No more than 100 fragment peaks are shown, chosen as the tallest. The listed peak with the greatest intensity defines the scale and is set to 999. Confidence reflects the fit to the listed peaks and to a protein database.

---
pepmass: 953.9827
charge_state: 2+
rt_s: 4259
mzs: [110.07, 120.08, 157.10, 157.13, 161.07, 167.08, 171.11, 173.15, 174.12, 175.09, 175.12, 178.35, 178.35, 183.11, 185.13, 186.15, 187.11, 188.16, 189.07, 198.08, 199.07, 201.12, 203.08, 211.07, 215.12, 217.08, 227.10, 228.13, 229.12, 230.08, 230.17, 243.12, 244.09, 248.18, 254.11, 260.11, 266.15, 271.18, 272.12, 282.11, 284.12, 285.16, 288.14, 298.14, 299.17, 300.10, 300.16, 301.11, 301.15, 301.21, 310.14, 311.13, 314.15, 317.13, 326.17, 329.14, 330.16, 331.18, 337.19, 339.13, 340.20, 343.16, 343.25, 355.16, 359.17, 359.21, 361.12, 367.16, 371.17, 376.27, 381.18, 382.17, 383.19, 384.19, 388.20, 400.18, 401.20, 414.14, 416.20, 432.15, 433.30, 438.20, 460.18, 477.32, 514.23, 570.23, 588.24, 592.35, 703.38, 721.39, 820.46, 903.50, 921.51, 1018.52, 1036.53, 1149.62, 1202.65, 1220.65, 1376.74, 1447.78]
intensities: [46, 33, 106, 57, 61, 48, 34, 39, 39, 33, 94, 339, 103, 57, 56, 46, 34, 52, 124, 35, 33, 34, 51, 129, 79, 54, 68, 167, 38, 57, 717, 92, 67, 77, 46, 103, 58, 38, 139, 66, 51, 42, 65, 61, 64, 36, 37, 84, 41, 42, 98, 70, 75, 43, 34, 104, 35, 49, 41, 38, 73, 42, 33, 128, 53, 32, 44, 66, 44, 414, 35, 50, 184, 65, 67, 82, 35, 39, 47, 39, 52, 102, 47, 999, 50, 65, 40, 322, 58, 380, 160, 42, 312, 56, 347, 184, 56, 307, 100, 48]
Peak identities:
- y1, 376.27
- y2, 477.32
- y3, 592.35
- y4, 721.39
- y5, 820.46
- y6, 921.51
- y7, 1036.53
- y8, 1149.62
- y9, 1220.65
- y11, 1376.74
- y12, 1447.78
- b3, 272.12
- b4, 329.14
- b5, 460.18
- b7, 588.24
- y4-H2O, 703.38
- y6-H2O, 903.50
- y7-H2O, 1018.52
- y9-H2O, 1202.65
- b3-H2O, 254.11
- b4-H2O, 311.13
- b7-H2O, 570.23
- a4, 301.15
- internal VG, 157.10
- internal AI-CO, 157.13
- internal GM-CO, 161.07
- internal VA, 171.11
- internal MA-CO, 175.09
- internal TV-H2O, 183.11
- internal AI, 185.13
- internal GM, 189.07
- internal DT-H2O, 199.07
- internal TV, 201.12
- internal MA, 203.08
- internal DT, 217.08
- internal AGV, 228.13
- internal ID, 229.12
- internal GMA, 260.11
- internal VGM, 288.14
- internal AGVA, 299.17
- internal AID, 300.16
- internal GMAG, 317.13
- internal IDT, 330.16
- internal VGMA, 359.17
- internal AIDT, 401.20
- cleaved tag, 230.17
Rank 1: GDVGMAGVAIDTVEDTK(tmt) [almost certain]
Elemental formula: C77[13C]4H136N19[15N]O30S
Calculated mass: 1905.9556 Da
Mass error: -2.5 ppm
Backbone bonds with an ion: 14 of 16
Measured neutral mass: 1905.951 Da
Order not fixed by the main ion series: G1-V3

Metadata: Species listed for the study: Homo sapiens and Mus musculus. Recorded for this sample: material: patient-derived xenograft tumor; clinical group: ER-positive breast cancer; fraction: 05. The protease used was trypsin. Peptides were fragmented with HCD and the spectra were recorded on LTQ Orbitrap.